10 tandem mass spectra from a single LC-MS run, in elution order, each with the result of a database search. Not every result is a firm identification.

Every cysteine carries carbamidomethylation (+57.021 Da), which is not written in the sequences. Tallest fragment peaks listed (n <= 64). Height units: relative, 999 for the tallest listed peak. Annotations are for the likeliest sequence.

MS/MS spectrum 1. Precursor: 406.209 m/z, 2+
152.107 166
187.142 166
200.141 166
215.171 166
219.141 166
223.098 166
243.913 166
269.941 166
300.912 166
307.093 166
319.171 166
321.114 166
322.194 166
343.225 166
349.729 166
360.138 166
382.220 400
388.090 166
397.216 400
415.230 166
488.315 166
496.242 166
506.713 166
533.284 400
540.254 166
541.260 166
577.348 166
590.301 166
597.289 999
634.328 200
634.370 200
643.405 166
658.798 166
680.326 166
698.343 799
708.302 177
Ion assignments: -
Candidate peptides: no confident match
Measured neutral mass: 810.403 Da

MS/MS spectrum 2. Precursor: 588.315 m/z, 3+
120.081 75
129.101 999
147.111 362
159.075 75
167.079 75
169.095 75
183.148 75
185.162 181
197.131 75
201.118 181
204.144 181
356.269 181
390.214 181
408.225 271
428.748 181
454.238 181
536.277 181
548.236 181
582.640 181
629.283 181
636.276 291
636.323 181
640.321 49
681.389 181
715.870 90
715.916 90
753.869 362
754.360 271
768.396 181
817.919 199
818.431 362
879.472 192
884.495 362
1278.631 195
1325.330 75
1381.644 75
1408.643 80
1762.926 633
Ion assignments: -
Candidate peptides: none found
Measured neutral mass: 1761.923 Da

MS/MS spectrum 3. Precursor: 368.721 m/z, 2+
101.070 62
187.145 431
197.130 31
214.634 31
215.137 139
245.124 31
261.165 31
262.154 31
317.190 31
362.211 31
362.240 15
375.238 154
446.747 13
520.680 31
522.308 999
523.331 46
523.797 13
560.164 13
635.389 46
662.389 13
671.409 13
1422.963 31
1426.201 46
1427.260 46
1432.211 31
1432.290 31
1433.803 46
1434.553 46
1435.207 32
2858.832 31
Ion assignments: -
Candidate peptides: none found
Measured neutral mass: 735.427 Da

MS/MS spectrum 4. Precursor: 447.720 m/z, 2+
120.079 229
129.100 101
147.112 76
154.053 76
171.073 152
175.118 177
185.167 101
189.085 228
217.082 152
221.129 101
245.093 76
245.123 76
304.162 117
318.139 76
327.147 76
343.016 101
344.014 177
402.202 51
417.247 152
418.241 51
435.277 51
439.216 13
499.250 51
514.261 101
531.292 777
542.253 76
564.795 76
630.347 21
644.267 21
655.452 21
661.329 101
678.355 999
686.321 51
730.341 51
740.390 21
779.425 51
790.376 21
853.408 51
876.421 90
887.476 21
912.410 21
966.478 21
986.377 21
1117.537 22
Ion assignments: -
Candidate peptides: not identified
Measured neutral mass: 893.425 Da

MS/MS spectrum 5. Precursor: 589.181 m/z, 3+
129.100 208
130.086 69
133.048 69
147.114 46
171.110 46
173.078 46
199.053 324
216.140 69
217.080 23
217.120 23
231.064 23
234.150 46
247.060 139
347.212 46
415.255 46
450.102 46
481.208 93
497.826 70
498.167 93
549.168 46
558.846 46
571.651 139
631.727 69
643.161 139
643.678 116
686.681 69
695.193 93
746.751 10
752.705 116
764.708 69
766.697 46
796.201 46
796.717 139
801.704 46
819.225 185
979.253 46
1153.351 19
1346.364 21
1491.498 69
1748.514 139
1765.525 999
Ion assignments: -
Candidate peptides: not identified
Measured neutral mass: 1764.521 Da

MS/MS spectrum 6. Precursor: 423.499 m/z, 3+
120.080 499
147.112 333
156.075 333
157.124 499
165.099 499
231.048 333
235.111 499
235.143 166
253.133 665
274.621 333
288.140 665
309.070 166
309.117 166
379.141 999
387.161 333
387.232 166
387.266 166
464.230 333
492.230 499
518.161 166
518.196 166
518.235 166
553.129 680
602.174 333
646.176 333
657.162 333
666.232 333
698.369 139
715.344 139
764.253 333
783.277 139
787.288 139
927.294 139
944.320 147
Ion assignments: -
Candidate peptides: no confident match
Measured neutral mass: 1267.475 Da

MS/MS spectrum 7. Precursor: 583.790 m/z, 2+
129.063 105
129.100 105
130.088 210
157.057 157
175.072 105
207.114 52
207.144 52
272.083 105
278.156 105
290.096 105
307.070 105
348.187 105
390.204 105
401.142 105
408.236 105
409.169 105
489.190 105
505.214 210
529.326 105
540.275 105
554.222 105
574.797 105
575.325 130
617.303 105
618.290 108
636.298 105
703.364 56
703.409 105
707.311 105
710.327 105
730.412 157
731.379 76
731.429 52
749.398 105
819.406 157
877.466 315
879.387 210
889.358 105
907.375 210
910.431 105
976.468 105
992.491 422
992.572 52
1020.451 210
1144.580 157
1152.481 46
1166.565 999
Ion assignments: -
Candidate peptides: unknown
Measured neutral mass: 1165.565 Da

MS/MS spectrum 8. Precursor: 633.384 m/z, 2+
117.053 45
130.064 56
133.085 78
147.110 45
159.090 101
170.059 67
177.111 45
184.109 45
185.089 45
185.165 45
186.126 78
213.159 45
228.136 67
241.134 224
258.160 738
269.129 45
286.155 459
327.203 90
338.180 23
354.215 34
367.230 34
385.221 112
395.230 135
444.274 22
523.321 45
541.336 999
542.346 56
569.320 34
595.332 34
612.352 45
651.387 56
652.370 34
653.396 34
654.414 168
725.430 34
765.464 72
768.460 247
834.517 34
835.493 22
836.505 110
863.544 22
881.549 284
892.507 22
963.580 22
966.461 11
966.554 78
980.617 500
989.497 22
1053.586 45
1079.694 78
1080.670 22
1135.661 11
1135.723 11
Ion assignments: -
Candidate peptides: no confident match
Measured neutral mass: 1264.753 Da

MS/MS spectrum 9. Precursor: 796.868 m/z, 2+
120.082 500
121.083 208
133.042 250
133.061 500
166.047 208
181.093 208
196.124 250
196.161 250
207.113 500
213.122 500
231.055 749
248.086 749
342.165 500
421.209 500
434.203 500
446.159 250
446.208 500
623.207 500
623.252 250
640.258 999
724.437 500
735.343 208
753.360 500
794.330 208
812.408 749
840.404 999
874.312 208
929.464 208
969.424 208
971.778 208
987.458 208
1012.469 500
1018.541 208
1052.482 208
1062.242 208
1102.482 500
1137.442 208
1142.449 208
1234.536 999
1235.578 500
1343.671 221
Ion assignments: -
Candidate peptides: unknown
Measured neutral mass: 1591.721 Da

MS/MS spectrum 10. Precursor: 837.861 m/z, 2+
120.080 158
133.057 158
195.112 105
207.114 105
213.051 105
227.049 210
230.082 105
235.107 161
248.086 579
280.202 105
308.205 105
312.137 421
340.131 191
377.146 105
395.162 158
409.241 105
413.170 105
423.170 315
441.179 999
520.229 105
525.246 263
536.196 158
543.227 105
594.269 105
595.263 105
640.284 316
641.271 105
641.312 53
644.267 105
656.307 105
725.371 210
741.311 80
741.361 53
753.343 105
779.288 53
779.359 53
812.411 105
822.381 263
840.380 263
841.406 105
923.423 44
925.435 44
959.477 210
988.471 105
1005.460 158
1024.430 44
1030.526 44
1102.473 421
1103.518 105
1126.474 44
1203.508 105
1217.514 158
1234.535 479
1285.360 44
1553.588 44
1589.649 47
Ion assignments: -
Candidate peptides: unknown
Measured neutral mass: 1673.707 Da

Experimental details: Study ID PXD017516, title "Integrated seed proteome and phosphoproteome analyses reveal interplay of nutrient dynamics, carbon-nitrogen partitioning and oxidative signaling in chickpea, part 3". This sample is of Cicer arietinum origin. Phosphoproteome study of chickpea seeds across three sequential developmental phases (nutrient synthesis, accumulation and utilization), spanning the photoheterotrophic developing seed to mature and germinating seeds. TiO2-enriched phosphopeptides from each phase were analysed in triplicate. Recorded for this sample: material: seed; extract: TiO2 phosphopeptide enrichment. Protease used: trypsin. Spectra from TripleTOF 6600.